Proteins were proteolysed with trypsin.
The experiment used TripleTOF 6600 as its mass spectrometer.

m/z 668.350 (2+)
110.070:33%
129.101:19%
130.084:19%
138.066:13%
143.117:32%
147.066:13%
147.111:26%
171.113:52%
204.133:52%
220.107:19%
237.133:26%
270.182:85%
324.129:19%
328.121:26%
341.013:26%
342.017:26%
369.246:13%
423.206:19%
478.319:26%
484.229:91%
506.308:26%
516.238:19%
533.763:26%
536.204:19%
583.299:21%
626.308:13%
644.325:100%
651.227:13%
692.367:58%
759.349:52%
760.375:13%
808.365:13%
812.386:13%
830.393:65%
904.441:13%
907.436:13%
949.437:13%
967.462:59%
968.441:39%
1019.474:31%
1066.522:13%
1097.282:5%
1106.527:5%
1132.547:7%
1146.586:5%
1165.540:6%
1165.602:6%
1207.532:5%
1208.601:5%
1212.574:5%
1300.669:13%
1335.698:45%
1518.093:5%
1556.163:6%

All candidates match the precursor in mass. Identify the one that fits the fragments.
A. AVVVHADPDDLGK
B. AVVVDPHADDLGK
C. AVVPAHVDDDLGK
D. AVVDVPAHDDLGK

Answer A: AVVVHADPDDLGK.

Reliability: 99%
Assigned peaks:
110.070 → H immonium
129.101 → y1-H2O
130.084 → y1-NH3
143.117 → a2
147.111 → y1
171.113 → b2
204.133 → y2
237.133 → int(VH)
270.182 → b3
324.129 → int(HAD)
369.246 → b4
484.229 → y9(2+)
506.308 → b5
533.763 → y10(2+)
583.299 → y11(2+)
626.308 → y6-H2O
644.325 → y6
692.367 → b7
759.349 → y7
812.386 → y8-H2O
830.393 → y8
904.441 → b9
949.437 → y9-H2O
967.462 → y9
1019.474 → b10
1066.522 → y10
1132.547 → b11
1165.602 → y11
1335.698 → precursor